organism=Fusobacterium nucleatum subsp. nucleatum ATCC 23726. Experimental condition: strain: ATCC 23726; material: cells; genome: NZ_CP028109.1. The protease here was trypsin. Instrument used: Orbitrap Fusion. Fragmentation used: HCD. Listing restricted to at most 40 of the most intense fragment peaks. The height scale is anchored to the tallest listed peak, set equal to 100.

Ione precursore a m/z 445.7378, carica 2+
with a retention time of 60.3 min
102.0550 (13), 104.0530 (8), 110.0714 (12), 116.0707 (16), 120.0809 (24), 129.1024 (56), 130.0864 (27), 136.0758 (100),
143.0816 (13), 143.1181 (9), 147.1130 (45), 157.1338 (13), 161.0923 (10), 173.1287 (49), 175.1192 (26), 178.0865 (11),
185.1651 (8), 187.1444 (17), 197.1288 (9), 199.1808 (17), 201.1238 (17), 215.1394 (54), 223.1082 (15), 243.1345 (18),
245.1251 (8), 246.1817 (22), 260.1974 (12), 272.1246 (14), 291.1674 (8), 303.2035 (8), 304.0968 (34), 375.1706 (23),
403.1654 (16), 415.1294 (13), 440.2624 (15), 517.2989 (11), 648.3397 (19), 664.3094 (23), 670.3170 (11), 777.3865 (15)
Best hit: LEMGDVVK
Estimated probability: 99%
Modified residues: none | Molecular formula: C38H67N9O13S | Theoretical neutral mass: 889.4579 Da | Precursor mass error: +3.5 ppm | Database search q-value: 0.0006 | Protein match: Peptidyl-prolyl cis-trans isomerase (HMPREF0397_1674, D5REN9)
Peak assignments:
147.1130: y1
246.1817: y2
517.2989: y5
648.3397: y6
777.3865: y7
243.1345: b2
129.1024: y1-H2O
130.0864: y1-NH3
215.1394: a2
272.1246: internal-GDV
304.0968: internal-MGD
403.1654: internal-MGDV
102.0550: immonium E
104.0530: immonium M